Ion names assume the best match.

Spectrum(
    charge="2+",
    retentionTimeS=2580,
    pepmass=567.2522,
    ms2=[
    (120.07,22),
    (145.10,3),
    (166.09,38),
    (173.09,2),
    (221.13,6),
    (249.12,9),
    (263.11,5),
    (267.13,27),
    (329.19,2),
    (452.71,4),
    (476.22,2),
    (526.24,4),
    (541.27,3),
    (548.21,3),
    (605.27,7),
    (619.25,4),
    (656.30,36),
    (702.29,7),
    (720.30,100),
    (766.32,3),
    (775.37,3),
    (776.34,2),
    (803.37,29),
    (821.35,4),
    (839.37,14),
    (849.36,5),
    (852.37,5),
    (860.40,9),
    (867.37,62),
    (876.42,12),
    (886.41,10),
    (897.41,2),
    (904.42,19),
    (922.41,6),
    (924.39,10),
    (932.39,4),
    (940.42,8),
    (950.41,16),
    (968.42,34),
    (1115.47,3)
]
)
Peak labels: 145.10 (a2); 166.09 (y1); 173.09 (b2); 249.12 (y2-H2O); 267.13 (y2); 329.19 (b3); 541.27 (b5-CH4SO); 548.21 (RM[Oxidation]ED internal); 605.27 (b5); 656.30 (b6-CH4SO); 702.29 (b6-H2O); 720.30 (b6); 803.37 (b7-CH4SO); 839.37 (a7); 849.36 (b7-H2O); 867.37 (b7); 897.41 (y7-CH4SO); 904.42 (b8-CH4SO); 940.42 (a8); 950.41 (b8-H2O); 968.42 (b8)
Best hit: TARM[Oxidation]EDFTF - 0.99
Chemical formula: C49H72N12O17S
Monoisotopic mass: 1132.4859 Da
Matched intensity: 78%
Backbone bonds with an ion: 6 of 8
Source protein: snRNA-activating protein complex subunit 3 (SNAPC3, Q92966)
Protein positions: 290-298
Taxon: Homo sapiens
Neutral mass: 1132.490 Da

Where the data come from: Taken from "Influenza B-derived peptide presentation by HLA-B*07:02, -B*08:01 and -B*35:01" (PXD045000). The material is from Homo sapiens. Conditions of this sample: strain: C1R.B*35:01; material: B-lymphoblastoid cells; genotype: transfected with HLA-B*35:01; treatment: uninfected; extract: HLA class I peptides immunopurified with W6/32 antibody; fraction: pool 4. No digest: the peptides were measured without adding a protease. Instrument | Q Exactive.